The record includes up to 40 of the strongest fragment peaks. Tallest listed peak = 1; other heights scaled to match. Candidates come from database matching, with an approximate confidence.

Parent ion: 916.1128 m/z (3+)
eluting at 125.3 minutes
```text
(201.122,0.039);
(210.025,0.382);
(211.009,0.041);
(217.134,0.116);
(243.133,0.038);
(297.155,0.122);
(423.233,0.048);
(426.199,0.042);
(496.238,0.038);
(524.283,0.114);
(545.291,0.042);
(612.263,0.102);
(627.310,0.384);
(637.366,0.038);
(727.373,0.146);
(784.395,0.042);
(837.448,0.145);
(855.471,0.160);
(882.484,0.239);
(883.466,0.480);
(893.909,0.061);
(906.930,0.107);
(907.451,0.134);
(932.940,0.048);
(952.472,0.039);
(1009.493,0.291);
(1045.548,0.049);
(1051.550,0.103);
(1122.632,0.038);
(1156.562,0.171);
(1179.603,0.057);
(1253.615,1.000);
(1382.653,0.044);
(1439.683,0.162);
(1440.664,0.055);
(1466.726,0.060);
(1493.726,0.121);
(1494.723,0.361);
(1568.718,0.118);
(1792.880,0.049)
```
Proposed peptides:
* SSRPALNGVPAQEGEPFGDEALTFTR: good, 90%
Mods: none; Formula: C119H184N34O41; Bonds covered: 12 of 25; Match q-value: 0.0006
Peak labels:
```text
(201.122,0.039) "none";
(210.025,0.382) "none";
(211.009,0.041) "none";
(217.134,0.116) "none";
(243.133,0.038) "none";
(297.155,0.122) "int(PAQ)";
(423.233,0.048) "y3";
(426.199,0.042) "int(PAQE)";
(496.238,0.038) "y9-H2O 2+";
(524.283,0.114) "y4";
(545.291,0.042) "none";
(612.263,0.102) "int(PAQEGE)";
(627.310,0.384) "y11 2+";
(637.366,0.038) "y5";
(727.373,0.146) "none";
(784.395,0.042) "none";
(837.448,0.145) "y7";
(855.471,0.160) "none";
(882.484,0.239) "b9";
(883.466,0.480) "none";
(893.909,0.061) "none";
(906.930,0.107) "none";
(907.451,0.134) "none";
(932.940,0.048) "y17 2+";
(952.472,0.039) "y8";
(1009.493,0.291) "y9";
(1045.548,0.049) "none";
(1051.550,0.103) "none";
(1122.632,0.038) "none";
(1156.562,0.171) "y10";
(1179.603,0.057) "none";
(1253.615,1.000) "y11";
(1382.653,0.044) "y12";
(1439.683,0.162) "y13";
(1440.664,0.055) "none";
(1466.726,0.060) "none";
(1493.726,0.121) "b15";
(1494.723,0.361) "none";
(1568.718,0.118) "y14";
(1792.880,0.049) "none"
```

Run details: Sampled organism(s): Drosophila melanogaster. Sample conditions: material: whole larvae lysate; extract: anti-Myc immunoprecipitation. Digestion enzyme: trypsin. Data were collected on Q Exactive.